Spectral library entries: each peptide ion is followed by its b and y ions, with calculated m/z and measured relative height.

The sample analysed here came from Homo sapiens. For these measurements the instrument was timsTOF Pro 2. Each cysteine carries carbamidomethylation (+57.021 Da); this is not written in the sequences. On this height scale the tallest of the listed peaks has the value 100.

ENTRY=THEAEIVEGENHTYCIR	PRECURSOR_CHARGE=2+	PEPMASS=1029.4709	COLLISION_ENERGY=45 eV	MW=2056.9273
(368.156 88) b3+
(439.194 60) b4+
(448.234 26) y3+
(568.236 43) b5+
(611.297 22) y4+
(681.320 19) b6+
(780.389 41) b7+
(909.431 34) b8+
(963.447 17) y7+
(1092.489 74) y8+
(1149.511 100) y9+
(1278.553 17) y10+
(1377.622 40) y11+
(1490.706 34) y12+
(1690.785 17) y14+

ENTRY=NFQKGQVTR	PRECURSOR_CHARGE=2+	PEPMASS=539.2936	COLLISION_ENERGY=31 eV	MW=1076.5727
(276.167 13) y2+
(375.235 34) y3+
(390.177 45) b3+
(503.294 6) y4+
(518.272 21) b4+
(560.315 51) y5+
(575.294 16) b5+
(688.410 100) y6+
(703.352 31) b6+
(816.469 34) y7+

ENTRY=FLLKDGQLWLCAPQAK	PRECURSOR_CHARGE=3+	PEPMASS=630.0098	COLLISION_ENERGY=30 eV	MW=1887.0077
(261.160 30) b2+
(394.210 58) y7++
(443.261 71) y4+
(458.269 100) b8++
(543.792 25) y9++
(607.850 32) b10++
(674.329 54) y6+
(787.413 84) y7+
(802.446 14) b7+
(814.435 27) y14++
(871.458 10) b15++
(915.530 61) b8+
(1101.609 29) b9+
(1214.693 52) b10+